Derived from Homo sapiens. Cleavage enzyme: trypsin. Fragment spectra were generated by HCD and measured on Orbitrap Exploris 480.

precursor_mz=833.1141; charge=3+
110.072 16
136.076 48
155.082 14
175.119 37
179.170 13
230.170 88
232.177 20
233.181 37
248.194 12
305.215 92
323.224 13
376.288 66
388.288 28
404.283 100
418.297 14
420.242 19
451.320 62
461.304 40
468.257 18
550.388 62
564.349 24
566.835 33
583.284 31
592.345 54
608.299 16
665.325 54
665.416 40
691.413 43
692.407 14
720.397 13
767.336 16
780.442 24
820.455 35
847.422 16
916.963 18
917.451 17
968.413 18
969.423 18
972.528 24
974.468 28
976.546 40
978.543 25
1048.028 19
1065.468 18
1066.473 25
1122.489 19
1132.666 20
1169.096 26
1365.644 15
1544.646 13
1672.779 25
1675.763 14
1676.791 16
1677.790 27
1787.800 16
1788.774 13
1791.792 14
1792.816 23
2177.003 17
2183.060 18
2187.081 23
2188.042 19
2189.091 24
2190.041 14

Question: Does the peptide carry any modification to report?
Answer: The answer is yes: a TMTpro tag on the N-terminus and a TMTpro tag on K17.

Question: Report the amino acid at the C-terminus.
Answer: Lysine, i.e. K.

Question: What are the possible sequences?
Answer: [+304.2071]-VGMVETNSQDRPVDDVK[+304.2071]
P(correct): 0.99
Not ruled out: none in contention

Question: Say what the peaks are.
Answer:
m/z 305.215: tag ion
m/z 376.288: a1
m/z 404.283: b1
m/z 451.320: y1
m/z 461.304: b2
m/z 468.257: DRPV internal
m/z 550.388: y2
m/z 564.349: a3
m/z 566.835: y7^2
m/z 592.345: b3
m/z 665.416: y3
m/z 691.413: b4
m/z 780.442: y4
m/z 820.455: b5
m/z 916.963: b14^2
m/z 974.468: b15^2
m/z 1132.666: y7